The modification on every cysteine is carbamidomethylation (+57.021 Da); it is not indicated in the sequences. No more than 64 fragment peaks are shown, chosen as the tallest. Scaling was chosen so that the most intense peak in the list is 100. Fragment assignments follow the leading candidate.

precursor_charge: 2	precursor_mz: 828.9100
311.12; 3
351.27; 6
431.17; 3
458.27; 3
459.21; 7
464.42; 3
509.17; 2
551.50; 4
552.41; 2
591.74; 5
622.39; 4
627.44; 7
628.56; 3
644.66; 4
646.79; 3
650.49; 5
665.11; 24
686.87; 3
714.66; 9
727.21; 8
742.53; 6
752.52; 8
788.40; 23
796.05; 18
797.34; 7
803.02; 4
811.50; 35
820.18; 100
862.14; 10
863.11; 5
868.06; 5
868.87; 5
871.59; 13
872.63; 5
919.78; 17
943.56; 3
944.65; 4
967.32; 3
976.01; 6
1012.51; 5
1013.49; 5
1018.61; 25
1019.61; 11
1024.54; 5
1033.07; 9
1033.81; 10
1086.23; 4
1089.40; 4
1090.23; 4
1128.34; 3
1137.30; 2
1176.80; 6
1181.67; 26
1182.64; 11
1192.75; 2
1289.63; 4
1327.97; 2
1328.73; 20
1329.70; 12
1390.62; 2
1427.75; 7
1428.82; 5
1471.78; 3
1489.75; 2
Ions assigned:
  351.27 y3 +TVK[Label:2H(4)]
  464.42 y4 +L
  627.44 y5 +Y
  742.53 y6 +D
  871.59 y7 +E
  1018.61 y8 +M[Oxidation]
  1181.67 y9 +Y
  1328.73 y10 +F
  665.11 y10²⁺
  1427.75 y11 +V
  714.66 y11²⁺
  458.27 b4-H2O
  622.39 b5-NH3
  1012.51 b8-H2O
  1013.49 b8-NH3
  1289.63 b10-NH3
  1390.62 b11-NH3
  1489.75 b12-NH3
  820.18 p-H2O²⁺
  628.56 y5 iso1
  872.63 y7 iso1
  1019.61 y8 iso1
  1182.64 y9 iso1
  1329.70 y10 iso1
  1428.82 y11 iso1
Sequences that fit:
1) QTVFYM[Oxidation]EDYLTVK[Label:2H(4)] - 99%
Modifications: oxidation on M6 and a SILAC label on K13 | Chemical formula: C76H109[2H]4N15O24S | Calculated mass: 1655.8055 Da | Explained intensity: 55% | Backbone bonds with an ion: 9 of 12 | From protein: Protein arginine N-methyltransferase 1 (PRMT1, Q99873) | Protein positions: 314-326 | Taxon: Homo sapiens | Observed mass: 1655.805 Da

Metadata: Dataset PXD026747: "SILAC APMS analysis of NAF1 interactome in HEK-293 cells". The sample comes from Homo sapiens. Sample details: strain: Flp-In T-REx 293; material: cells; time: 3 h induction. Digestion of the proteins employed trypsin. The mass spectrometer was LTQ Orbitrap Elite. Fragment m/z values are accurate only to about 0.5.